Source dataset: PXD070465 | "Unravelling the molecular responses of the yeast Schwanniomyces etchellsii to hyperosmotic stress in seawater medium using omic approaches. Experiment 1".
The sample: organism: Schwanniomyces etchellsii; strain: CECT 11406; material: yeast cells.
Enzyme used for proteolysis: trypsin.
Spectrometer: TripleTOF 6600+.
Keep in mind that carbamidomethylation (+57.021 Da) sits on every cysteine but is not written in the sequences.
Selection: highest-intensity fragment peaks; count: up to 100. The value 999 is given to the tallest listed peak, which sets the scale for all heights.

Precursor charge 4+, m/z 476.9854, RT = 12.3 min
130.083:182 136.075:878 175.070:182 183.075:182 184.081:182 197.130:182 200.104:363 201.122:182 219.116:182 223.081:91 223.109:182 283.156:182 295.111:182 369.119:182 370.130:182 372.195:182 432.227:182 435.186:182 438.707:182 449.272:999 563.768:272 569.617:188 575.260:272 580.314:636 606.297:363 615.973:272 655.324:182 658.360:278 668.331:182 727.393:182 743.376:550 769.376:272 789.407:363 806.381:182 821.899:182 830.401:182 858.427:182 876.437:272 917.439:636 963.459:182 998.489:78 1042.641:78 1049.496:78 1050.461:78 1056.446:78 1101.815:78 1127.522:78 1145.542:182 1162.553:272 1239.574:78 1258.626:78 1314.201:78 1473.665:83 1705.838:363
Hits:
1. AQALRDTTMSSYMSSKK, 90%
Mods: none
Molecular formula: C78H133N23O28S2
Calculated mass: 1903.9132 Da
Error: -0.4 ppm
Intensity explained: 48%
Neutral mass: 1903.912 Da
Order taken from the database: A1-Q2, A3-T7, T8-M9, S14-K17
Fragment annotation: 136.075 (immonium Y), 175.070 (int SS), 183.075 (b2-17), 200.104 (b2), 295.111 (int YM), 372.195 (y6^2), 449.272 (y4), 575.260 (y10^2), 580.314 (y5), 743.376 (y6), 830.401 (y7), 917.439 (y8), 1145.542 (b11-17), 1162.553 (b11), 1705.838 (y15)